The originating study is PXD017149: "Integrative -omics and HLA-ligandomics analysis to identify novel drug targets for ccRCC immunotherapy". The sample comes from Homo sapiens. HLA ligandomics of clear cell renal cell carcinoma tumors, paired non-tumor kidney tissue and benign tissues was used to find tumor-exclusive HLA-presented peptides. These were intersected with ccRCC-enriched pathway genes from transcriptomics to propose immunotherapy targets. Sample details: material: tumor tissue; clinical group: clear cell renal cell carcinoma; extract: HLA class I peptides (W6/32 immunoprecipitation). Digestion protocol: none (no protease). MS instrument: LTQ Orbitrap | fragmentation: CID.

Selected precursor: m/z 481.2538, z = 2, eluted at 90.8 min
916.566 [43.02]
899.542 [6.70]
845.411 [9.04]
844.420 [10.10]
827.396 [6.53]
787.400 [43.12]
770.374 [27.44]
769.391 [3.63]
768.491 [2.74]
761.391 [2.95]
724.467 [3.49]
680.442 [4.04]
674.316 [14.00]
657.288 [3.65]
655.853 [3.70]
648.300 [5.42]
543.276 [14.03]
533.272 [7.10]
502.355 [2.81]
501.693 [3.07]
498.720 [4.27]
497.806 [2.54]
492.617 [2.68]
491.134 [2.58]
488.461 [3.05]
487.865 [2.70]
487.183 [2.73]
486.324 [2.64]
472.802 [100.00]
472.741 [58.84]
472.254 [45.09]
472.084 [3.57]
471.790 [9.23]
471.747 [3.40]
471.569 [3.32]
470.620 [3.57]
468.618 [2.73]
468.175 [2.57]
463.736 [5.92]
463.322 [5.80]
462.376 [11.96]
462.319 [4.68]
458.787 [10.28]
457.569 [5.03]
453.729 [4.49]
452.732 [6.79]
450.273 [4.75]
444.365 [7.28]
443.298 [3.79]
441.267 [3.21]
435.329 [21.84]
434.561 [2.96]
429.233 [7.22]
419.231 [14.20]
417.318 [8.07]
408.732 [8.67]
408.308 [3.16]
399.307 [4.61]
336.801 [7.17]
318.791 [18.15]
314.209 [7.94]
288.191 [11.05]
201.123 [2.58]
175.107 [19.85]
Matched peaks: 175.107 = y2, 288.191 = y3, 419.231 = y4, 533.272 = y5, 648.300 = y6, 761.391 = y7, 201.123 = b2, 314.209 = b3, 429.233 = b4, 543.276 = b5, 674.316 = b6, 787.400 = b7, 844.420 = b8, 657.288 = b6-NH3, 769.391 = b7-H2O, 770.374 = b7-NH3, 827.396 = b8-NH3, 472.741 = prec-NH3++
Likeliest peptide: SLLDNMIGV
Confidence: 0.99
Mods: none; Formula: C41H72N10O14S; Precursor error: -2.0 ppm; Share of listed intensity explained: 38%; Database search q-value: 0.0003; Species: Homo sapiens; Observed mass: 960.493 Da; Order not shown by the fragments: S1-L2